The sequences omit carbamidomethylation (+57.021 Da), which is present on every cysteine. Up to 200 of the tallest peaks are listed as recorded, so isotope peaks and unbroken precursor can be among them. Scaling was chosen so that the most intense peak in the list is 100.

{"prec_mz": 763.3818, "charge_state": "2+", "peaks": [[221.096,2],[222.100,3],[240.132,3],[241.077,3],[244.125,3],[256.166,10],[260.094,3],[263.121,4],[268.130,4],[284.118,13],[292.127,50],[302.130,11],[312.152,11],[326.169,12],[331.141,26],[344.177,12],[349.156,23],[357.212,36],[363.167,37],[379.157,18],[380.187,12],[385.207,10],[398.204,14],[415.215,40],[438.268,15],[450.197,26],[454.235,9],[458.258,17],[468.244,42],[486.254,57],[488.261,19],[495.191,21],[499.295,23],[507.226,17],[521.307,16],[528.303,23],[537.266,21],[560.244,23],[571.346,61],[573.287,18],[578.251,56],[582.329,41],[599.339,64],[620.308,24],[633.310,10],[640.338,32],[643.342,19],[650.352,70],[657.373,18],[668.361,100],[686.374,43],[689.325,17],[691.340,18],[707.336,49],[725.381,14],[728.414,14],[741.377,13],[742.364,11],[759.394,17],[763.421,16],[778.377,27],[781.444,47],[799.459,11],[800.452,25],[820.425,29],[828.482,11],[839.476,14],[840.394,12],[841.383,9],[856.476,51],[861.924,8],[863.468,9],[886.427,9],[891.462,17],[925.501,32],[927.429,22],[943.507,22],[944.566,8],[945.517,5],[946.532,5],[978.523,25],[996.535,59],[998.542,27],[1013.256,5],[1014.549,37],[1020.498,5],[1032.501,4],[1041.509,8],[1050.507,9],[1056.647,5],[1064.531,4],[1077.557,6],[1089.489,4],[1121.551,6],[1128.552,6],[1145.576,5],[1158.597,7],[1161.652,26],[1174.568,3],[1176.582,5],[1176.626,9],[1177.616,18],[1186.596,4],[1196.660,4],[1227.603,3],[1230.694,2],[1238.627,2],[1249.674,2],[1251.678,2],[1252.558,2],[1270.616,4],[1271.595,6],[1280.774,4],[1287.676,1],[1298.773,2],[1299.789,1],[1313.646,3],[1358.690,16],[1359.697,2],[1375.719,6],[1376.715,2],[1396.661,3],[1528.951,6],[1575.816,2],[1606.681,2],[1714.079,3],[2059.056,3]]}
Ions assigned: 221.096 -> y2 | 349.156 -> y3 | 840.394 -> y8 | 927.429 -> y9 | 1270.616 -> y12 | 256.166 -> b3 | 357.212 -> b4 | 486.254 -> b5 | 599.339 -> b6 | 686.374 -> b7 | 799.459 -> b8 | 856.476 -> b9 | 943.507 -> b10 | 1014.549 -> b11 | 1177.616 -> b12 | 495.191 -> y4-NH3 | 468.244 -> b5-H2O | 668.361 -> b7-H2O | 781.444 -> b8-H2O | 925.501 -> b10-H2O | 996.535 -> b11-H2O | 1287.676 -> b13-H2O | 1358.690 -> b14-H2O | 571.346 -> a6 | 828.482 -> a9 | 363.167 -> internal AYQ | 450.197 -> internal SAYQ | 1359.697 -> b14-H2O M+1
Proposed peptides:
#1 AALTELSLGSAYQAM (prob. 99%)
Molecular formula: C66H108N16O23S; Explained intensity: 40%; From protein: Apolipoprotein B-100 (APOB, P04114); Observed mass: 1524.749 Da

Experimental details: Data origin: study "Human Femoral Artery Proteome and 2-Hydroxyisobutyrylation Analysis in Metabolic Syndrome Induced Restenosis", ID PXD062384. The biological source of the sample is Homo sapiens. Peptides were produced with trypsin as the protease. MS instrument: timsTOF Pro. Note that fragments of known charge are reported as if singly charged.